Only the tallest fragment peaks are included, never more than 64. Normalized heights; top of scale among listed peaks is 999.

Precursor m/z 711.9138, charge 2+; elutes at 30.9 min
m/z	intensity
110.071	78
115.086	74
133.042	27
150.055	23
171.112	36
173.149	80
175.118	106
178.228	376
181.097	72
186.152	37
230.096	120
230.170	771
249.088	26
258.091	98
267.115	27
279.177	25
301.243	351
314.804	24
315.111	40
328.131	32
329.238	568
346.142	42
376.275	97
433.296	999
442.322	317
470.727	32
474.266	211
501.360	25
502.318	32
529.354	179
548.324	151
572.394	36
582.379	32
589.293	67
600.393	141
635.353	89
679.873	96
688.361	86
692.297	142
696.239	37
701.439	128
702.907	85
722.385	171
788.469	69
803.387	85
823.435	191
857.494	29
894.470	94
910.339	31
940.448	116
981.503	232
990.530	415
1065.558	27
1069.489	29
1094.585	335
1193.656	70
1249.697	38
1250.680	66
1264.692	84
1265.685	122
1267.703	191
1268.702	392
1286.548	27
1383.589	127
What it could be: {"(+229.16)-VLSATSSN(+0.98)GK(+229.16)": 0.99}
Modifications: a TMT 6/10/11-plex tag on the N-terminus, deamidation on N8 and a TMT 6/10/11-plex tag on K10; Chemical formula: C55[13C]8H109N13[15N]2O21; Calculated monoisotopic mass: 1421.8132 Da; Precursor error: -0.1 ppm; Matched intensity: 61%; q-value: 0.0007; Protein match: Gametogenetin-binding protein 1 (Ggnbp1, Q5J2D6); Position in protein: 72-81; Precursor neutral mass: 1421.813 Da; Order not shown by the fragments: none
Peak identities:
110.071	78	n/a
115.086	74	n/a
133.042	27	n/a
150.055	23	n/a
171.112	36	n/a
173.149	80	n/a
175.118	106	n/a
178.228	376	n/a
181.097	72	n/a
186.152	37	n/a
230.096	120	n/a
230.170	771	cleaved tag
249.088	26	n/a
258.091	98	n/a
267.115	27	n/a
279.177	25	n/a
301.243	351	a1
314.804	24	n/a
315.111	40	n/a
328.131	32	n/a
329.238	568	b1
346.142	42	n/a
376.275	97	y1
433.296	999	y2
442.322	317	b2
470.727	32	n/a
474.266	211	n/a
501.360	25	a3
502.318	32	n/a
529.354	179	b3
548.324	151	y3
572.394	36	a4
582.379	32	b4-H2O
589.293	67	n/a
600.393	141	b4
635.353	89	y4
679.873	96	n/a
688.361	86	n/a
692.297	142	n/a
696.239	37	n/a
701.439	128	b5
702.907	85	precursor-H2O²⁺
722.385	171	y5
788.469	69	b6
803.387	85	n/a
823.435	191	y6
857.494	29	b7-H2O
894.470	94	y7
910.339	31	n/a
940.448	116	n/a
981.503	232	y8
990.530	415	b8
1065.558	27	n/a
1069.489	29	n/a
1094.585	335	y9
1193.656	70	n/a
1249.697	38	n/a
1250.680	66	n/a
1264.692	84	n/a
1265.685	122	n/a
1267.703	191	n/a
1268.702	392	n/a
1286.548	27	n/a
1383.589	127	n/a

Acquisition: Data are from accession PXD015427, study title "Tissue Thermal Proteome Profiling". The sample material stems from Rattus norvegicus. Digestion: trypsin. Fragmentation: HCD; instrument: Q Exactive.